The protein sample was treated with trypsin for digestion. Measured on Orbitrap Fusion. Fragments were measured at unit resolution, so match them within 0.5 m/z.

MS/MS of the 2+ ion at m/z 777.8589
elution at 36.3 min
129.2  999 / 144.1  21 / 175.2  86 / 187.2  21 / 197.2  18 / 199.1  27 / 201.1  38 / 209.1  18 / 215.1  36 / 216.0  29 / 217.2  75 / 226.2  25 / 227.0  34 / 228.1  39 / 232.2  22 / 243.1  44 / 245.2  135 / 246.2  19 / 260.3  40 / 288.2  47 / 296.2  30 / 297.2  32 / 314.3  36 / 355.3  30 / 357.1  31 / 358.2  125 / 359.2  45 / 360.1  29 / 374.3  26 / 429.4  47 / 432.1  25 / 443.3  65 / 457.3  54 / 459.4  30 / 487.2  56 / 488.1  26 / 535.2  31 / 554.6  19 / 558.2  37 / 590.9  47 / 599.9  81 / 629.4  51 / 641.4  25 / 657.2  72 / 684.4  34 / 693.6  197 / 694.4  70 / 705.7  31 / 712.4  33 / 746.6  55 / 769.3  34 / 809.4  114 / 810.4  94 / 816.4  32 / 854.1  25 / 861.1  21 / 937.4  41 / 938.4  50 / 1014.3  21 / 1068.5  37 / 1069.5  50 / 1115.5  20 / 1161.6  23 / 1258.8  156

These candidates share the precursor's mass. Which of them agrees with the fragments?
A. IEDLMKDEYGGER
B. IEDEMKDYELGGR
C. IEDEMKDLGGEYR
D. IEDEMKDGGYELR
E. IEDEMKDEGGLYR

Answer D: IEDEMKDGGYELR.

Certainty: very strong
Assigned peaks: 175.2 (y1); 215.1 (a2); 243.1 (b2); 288.2 (y2); 358.2 (b3); 487.2 (b4); 809.4 (y7); 937.4 (y8); 1068.5 (y9)